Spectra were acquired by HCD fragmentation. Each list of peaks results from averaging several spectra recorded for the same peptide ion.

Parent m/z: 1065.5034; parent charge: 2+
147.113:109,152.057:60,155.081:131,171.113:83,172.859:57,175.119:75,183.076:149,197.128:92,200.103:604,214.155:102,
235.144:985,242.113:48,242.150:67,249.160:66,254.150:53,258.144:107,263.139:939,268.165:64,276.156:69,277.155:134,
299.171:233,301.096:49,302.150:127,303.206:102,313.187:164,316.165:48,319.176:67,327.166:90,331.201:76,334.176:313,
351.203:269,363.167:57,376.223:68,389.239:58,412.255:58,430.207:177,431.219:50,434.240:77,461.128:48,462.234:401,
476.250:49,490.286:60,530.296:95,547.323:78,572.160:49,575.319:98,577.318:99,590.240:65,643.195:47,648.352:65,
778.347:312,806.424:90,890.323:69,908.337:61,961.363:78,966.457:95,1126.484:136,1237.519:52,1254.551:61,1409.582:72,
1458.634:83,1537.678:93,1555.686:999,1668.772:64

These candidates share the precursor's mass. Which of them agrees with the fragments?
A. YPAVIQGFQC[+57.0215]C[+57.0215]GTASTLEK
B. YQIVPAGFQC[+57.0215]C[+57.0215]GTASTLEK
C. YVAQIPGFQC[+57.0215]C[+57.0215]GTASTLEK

The answer is C. Matched ions (b and y): 12 for A, 11 for B and 18 for C.

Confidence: 0.99
Peak identities: 147.113: y1; 155.081: int(PG); 171.113: int(VA); 200.103: int(AQ); 214.155: int(QI-28); 235.144: a2; 242.150: int(QI); 258.144: y2-18; 263.139: b2; 268.165: int(IPG); 276.156: y2; 299.171: int(VAQ); 302.150: int(PGF); 313.187: int(AQI); 316.165: b3-18; 334.176: b3; 389.239: y3; 412.255: int(VAQI); 430.207: int(PGFQ); 431.219: int(STLE); 434.240: a4; 462.234: b4; 490.286: y4; 547.323: a5; 575.319: b5; 577.318: y5; 590.240: int(PGFQC[+57.0215]); 648.352: y6; 778.347: y14^2; 806.424: y8; 966.457: y9; 1126.484: y10; 1237.519: y11-17; 1254.551: y11; 1458.634: y13; 1537.678: y14-18; 1555.686: y14; 1668.772: y15